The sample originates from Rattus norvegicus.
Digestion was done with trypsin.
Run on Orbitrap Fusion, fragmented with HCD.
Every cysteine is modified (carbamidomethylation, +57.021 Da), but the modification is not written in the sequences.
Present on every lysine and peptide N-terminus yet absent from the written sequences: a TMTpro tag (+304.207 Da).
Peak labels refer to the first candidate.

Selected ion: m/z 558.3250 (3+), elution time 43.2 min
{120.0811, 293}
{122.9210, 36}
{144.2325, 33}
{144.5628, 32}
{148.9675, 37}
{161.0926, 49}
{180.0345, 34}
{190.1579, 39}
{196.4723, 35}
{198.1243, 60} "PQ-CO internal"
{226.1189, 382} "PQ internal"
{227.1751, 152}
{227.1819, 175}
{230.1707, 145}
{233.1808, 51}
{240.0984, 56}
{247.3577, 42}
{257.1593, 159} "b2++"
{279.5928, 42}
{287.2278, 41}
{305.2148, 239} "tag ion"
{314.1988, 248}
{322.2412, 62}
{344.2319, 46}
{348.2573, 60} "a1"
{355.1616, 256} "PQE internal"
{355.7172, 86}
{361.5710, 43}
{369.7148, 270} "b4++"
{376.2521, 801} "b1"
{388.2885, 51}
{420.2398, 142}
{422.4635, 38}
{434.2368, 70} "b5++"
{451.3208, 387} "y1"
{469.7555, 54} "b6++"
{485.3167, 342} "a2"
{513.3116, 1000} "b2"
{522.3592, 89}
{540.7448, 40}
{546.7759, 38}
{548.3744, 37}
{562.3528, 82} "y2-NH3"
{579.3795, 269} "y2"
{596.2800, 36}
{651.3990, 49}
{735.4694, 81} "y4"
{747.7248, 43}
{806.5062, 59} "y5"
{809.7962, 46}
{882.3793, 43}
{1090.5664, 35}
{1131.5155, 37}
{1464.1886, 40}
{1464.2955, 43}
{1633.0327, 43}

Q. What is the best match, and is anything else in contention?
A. AHPQEAGVQK, 99%

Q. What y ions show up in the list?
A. y1, y2, y4 and y5.

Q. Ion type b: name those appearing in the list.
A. b1, b2, b4, b5 and b6.